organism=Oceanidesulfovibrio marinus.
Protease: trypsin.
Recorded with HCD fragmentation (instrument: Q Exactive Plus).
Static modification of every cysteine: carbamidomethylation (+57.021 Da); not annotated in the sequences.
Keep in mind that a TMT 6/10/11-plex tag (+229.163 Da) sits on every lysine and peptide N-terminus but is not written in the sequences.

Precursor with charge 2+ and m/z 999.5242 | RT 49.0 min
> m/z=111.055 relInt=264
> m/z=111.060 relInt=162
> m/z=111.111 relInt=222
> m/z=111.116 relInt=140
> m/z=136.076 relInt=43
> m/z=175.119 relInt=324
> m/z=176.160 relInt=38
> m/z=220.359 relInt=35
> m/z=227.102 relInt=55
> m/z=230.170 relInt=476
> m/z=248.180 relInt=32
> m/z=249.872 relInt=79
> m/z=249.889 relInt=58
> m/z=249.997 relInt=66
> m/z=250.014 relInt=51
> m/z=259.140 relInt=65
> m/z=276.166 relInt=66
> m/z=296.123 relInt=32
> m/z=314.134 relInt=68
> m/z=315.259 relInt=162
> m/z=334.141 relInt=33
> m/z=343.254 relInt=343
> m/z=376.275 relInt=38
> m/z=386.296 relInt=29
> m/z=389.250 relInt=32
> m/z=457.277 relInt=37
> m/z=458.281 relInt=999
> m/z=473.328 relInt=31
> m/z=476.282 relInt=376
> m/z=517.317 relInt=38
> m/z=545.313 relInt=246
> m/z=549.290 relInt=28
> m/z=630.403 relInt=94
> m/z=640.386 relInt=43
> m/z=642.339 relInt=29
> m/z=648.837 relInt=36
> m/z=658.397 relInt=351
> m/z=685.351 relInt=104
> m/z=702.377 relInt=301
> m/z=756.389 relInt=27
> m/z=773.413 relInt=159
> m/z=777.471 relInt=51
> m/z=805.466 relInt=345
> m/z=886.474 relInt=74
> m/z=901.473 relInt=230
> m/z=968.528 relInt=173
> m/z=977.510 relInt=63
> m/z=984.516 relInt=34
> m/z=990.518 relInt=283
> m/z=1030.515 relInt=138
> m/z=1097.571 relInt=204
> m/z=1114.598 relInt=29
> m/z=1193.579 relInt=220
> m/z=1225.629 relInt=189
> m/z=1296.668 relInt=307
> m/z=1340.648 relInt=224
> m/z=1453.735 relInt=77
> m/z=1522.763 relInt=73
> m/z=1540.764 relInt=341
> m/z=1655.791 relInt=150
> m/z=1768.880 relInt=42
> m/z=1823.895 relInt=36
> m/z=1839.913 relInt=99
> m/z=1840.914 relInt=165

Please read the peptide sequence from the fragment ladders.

Precursor m/z = 999.5242, charge = 2+, neutral mass = 1997.034 Da.

y ladder, read from the C-terminal end, beginning with water plus a proton (19.018):
y1 175.119: +156.101 = R
y2 276.166: +101.047 = T
y3 389.250: +113.084 = L/I
y4 476.282: +87.032 = S
y6 702.377: +226.095 = a gap (could be E + P, in either order)
y7 773.413: +71.036 = A
y8 901.473: +128.060 = Q
y9 1030.515: +129.042 = E
y10 1193.579: +163.064 = Y
y11 1340.648: +147.069 = F
y12 1453.735: +113.087 = L/I
y13 1540.764: +87.029 = S
y14 1655.791: +115.027 = D
The last y ion falls 342.25 short of MH+, which corresponds to L/I with the terminal +229.16

b series, N-terminal residue first, counted from a proton (1.007):
b1 343.254: +342.247 = L/I with the terminal +229.16
b2 458.281: +115.027 = D
b3 545.313: +87.032 = S
b4 658.397: +113.084 = L/I
b5 805.466: +147.069 = F
b6 968.528: +163.062 = Y
b7 1097.571: +129.043 = E
b8 1225.629: +128.058 = Q
b9 1296.668: +71.039 = A
b11 1522.763: +226.095 = a gap (could be E + P, in either order)

That gives LDSLFYEQA[226.095]SLTR; these steps do not settle the rest. Read L as L or I.

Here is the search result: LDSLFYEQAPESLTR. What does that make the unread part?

PE weighs 226.095, for the gap of 226.095.
Its calculated mass is 1997.031 Da, and the precursor gives 1997.034.

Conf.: 99%
Peak identities:
  136.076 immonium Y
  175.119 y1+
  227.102 internal-PE
  230.170 whole tag
  259.140 y2-NH3+
  276.166 y2+
  296.123 internal-PES-H2O
  314.134 internal-PES
  315.259 a1+
  343.254 b1+
  389.250 y3+
  458.281 b2+
  476.282 y4+
  517.317 a3+
  545.313 b3+
  630.403 a4+
  640.386 b4-H2O+
  658.397 b4+
  685.351 y6-NH3+
  702.377 y6+
  756.389 y7-NH3+
  773.413 y7+
  777.471 a5+
  805.466 b5+
  901.473 y8+
  968.528 b6+
  990.518 parent-H2O++
  1030.515 y9+
  1097.571 b7+
  1193.579 y10+
  1225.629 b8+
  1296.668 b9+
  1340.648 y11+
  1453.735 y12+
  1522.763 b11+
  1540.764 y13+
  1655.791 y14+